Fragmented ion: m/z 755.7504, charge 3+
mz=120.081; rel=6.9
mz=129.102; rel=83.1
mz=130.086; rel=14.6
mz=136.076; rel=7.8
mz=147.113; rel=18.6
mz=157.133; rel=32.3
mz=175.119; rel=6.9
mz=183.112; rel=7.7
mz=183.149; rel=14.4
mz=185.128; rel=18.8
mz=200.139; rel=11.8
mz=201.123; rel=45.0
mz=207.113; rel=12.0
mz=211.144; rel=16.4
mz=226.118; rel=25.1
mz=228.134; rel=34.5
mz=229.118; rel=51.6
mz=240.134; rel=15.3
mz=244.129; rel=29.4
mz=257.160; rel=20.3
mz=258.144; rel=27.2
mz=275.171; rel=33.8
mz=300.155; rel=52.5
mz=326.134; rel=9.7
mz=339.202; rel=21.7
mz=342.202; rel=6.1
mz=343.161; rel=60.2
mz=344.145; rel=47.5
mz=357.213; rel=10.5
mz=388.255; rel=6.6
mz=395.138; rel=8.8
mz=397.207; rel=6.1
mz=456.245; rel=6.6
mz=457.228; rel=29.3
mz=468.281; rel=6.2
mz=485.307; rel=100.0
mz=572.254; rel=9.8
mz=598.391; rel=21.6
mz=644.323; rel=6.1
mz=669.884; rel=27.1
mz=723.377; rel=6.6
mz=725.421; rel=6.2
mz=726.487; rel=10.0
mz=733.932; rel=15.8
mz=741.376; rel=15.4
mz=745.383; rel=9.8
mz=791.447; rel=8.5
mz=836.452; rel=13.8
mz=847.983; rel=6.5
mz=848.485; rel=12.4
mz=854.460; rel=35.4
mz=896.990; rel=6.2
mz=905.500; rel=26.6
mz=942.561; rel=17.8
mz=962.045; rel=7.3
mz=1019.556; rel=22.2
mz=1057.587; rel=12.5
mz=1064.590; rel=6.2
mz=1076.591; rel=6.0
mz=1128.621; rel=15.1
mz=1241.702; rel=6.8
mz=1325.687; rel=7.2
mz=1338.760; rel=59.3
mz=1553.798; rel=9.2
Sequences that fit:
#1 [Carbamyl]-ALDIDLDKPLADSEKLPIQK, probability 0.99
Modifications: carbamylation on the N-terminus | Elemental formula: C100H169N25O34 | Calculated monoisotopic mass: 2264.2264 Da | Precursor mass error: +1.3 ppm | Intensity explained: 83% | Cleavages seen: 17 of 19 | Protein match: AP-3 complex subunit delta-1 (AP3D1, O14617) | Location: 801-820 | Order not shown by the fragments: A1-L2, S13-E14
Fragment matches:
mz,ion
147.113,y1
275.171,y2
388.255,y3
485.307,y4
598.391,y5
726.487,y6
942.561,y8
1057.587,y9
1128.621,y10
1241.702,y11
1338.760,y12
669.884,y12++
733.932,y13++
791.447,y14++
847.983,y15++
905.500,y16++
962.045,y17++
1019.556,y18++
228.134,b2
343.161,b3
456.245,b4
129.102,y1-H2O
130.086,y1-NH3
257.160,y2-H2O
258.144,y2-NH3
468.281,y4-NH3
725.421,y13-NH3++
896.990,y16-NH3++
200.139,a2
157.133,int LA-CO
183.149,int PL-CO
185.128,int LA
201.123,int LD-CO
211.144,int PL
229.118,int LD
244.129,int DK
300.155,int LAD
339.202,int PIQ
342.202,int LDI
344.145,int DID
357.213,int LDK
397.207,int PLAD
457.228,int LDID
848.485,y15++ iso1

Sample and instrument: The biological material was derived from Homo sapiens. Conditions of this sample: clinical group: histologically normal; time: fetal; material: testis; extract: basic reversed-phase peptide fractionation; method: basic reversed-phase fractionation, LTQ Orbitrap Elite; fraction: 06. The protein sample was treated with trypsin for digestion. For these spectra the fragmentation method was HCD.